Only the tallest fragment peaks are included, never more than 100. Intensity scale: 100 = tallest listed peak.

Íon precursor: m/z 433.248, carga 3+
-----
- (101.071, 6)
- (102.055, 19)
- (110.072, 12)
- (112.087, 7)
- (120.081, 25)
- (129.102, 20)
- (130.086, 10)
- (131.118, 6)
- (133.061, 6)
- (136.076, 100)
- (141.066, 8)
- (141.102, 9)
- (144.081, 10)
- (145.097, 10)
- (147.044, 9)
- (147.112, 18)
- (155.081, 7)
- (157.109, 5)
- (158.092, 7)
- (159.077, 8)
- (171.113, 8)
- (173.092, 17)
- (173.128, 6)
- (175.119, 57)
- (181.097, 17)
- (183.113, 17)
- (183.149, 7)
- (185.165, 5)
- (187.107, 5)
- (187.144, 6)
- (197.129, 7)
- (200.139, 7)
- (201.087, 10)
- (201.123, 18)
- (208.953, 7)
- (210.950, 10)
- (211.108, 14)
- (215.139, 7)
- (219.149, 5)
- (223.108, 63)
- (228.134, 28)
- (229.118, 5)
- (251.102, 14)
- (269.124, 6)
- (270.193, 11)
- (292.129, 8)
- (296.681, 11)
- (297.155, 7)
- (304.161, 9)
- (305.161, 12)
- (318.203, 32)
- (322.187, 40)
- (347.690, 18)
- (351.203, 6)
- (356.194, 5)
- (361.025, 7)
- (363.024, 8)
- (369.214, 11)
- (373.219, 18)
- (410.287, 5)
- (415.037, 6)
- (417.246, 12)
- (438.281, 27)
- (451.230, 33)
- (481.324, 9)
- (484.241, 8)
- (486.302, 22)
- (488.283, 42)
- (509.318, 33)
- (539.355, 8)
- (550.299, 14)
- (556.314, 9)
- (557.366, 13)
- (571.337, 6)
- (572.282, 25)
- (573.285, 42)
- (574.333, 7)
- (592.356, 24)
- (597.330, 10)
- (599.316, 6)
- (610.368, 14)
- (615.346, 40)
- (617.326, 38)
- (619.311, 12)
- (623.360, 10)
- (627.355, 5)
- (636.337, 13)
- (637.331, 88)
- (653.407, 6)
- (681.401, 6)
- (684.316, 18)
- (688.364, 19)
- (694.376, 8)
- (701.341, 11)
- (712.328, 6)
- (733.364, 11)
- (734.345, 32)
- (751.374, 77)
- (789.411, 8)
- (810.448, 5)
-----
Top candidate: RIPAATAEALER
Certainty: 0.99
PTMs: none
Chemical formula: C55H96N18O18
Cleavages seen: 9 of 11
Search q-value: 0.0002
Measured neutral mass: 1296.722 Da
Order not fixed by the main ion series: R1-I2, P3-A4
Ion assignments:
mz,ion
175.12,y1
488.28,y4
617.33,y5
509.32,b5
438.28,b4
592.36,b6-H2O
688.36,y6
102.06,imm. E
610.37,b6
417.25,y3
270.19,b2
296.68,b6-H2O++
481.32,a5
304.16,y2
789.41,y7
112.09,imm. R-NH3
158.09,y1-NH3
653.41,a7
599.32,y5-H2O
681.40,b7
410.29,a4
157.11,y1-H2O
810.45,b8

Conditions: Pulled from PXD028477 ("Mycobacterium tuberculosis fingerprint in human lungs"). The study's record names Homo sapiens and Mycobacterium tuberculosis H37Rv. The sample: material: exhaled breath condensate; extract: total protein, trypsin digest. Proteins were proteolysed with trypsin. The instrument used was Q Exactive HF-X.